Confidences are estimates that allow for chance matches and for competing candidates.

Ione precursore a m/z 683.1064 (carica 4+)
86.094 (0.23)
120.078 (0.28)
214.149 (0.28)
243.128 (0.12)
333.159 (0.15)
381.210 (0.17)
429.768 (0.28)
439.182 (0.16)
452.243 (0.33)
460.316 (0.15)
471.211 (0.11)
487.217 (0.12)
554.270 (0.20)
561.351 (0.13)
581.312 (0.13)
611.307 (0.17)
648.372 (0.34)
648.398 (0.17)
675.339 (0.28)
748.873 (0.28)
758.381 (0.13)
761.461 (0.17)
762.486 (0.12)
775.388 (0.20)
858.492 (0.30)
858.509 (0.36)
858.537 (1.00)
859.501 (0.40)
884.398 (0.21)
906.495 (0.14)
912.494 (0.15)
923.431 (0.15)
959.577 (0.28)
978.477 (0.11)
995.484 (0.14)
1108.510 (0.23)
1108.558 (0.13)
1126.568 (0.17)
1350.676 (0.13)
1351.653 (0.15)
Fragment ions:
- y8, 858.537
- b4-H2O, 452.243
- y8 2+, 429.768
- y9, 959.577
- imm. F, 120.078
- b12-H2O 2+, 748.873
- b11-H2O 2+, 675.339
- b9-NH3, 1108.510
- imm. L/I, 86.094
- b9-H2O 2+, 554.270
- b6-H2O, 775.388
- y6, 648.398
- b10-NH3 2+, 611.307
- b20-H2O 2+, 1126.568
- int. FAN, 333.159
- y4, 460.316
- b7-NH3, 923.431
- y5, 561.351
ID: QILDWHFANLEFANATPLSTLSLK (prob. 60%)

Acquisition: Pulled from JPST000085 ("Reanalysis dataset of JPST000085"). Derived from Homo sapiens. Deep single-shot proteome profiling of a human induced pluripotent stem cell line using a two-meter monolithic silica C18 capillary column without prefractionation. There are no experimental groups; runs appear to be repeated analyses of three samples. Sample details: strain: 585A1 induced pluripotent stem cell line; material: cells. Enzyme used for proteolysis: trypsin. Acquired on TripleTOF 5600.